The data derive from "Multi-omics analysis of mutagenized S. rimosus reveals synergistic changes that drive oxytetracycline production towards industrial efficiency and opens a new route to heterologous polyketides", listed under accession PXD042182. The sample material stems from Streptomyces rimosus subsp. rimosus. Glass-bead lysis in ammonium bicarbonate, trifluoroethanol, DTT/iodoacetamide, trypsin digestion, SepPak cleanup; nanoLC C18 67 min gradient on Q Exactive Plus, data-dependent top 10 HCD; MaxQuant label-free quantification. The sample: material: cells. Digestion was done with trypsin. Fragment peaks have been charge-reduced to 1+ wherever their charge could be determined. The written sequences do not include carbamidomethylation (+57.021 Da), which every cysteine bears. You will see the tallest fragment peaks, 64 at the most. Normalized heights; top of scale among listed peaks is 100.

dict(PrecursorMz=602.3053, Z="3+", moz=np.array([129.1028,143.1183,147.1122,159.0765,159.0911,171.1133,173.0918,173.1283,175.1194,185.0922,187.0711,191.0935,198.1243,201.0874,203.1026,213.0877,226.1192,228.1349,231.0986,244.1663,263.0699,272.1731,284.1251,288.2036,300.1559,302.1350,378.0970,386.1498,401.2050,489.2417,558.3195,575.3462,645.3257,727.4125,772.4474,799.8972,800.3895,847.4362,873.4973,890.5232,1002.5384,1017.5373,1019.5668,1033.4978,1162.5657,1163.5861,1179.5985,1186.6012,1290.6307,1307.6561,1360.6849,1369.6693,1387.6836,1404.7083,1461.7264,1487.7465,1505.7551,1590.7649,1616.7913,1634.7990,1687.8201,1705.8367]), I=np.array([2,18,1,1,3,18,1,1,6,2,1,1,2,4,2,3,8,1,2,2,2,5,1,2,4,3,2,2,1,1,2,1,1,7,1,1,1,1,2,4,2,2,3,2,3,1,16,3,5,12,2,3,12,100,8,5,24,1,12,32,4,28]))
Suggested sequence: VAETPQCETTIFRPR (prob. 99%)
Calculated mass: 1803.8938 Da; Error: +0.2 ppm; Intensity explained: 86%; Source protein: GDP-mannose 4,6-dehydratase (gmd, A0ABY3YSY1); Protein positions: 141-155; Precursor neutral mass: 1803.894 Da; Residues the ladder does not order: T9-I11, F12-R13
Annotation:
m/z 143.12: a2
m/z 171.11: b2
m/z 173.09: int. AE-CO
m/z 175.12: y1
m/z 185.09: int. TT-H2O
m/z 198.12: int. PQ-CO
m/z 201.09: int. AE
m/z 203.10: int. TT
m/z 213.09: int. ET-H2O
m/z 226.12: int. PQ
m/z 231.10: int. ET
m/z 272.17: y2
m/z 284.13: int. AET-H2O
m/z 300.16: b3
m/z 302.14: int. AET
m/z 386.15: int. PQC
m/z 401.21: b4
m/z 558.32: y4-NH3
m/z 575.35: y4
m/z 645.33: y10-H2O++
m/z 772.45: y6-NH3
m/z 873.50: y7-NH3
m/z 890.52: y7
m/z 1002.54: y8-NH3
m/z 1019.57: y8
m/z 1162.57: y9-NH3
m/z 1179.60: y9
m/z 1290.63: y10-NH3
m/z 1307.66: y10
m/z 1387.68: y11-NH3
m/z 1404.71: y11
m/z 1487.75: y12-H2O
m/z 1505.76: y12
m/z 1616.79: y13-H2O
m/z 1634.80: y13
m/z 1687.82: y14-H2O
m/z 1705.84: y14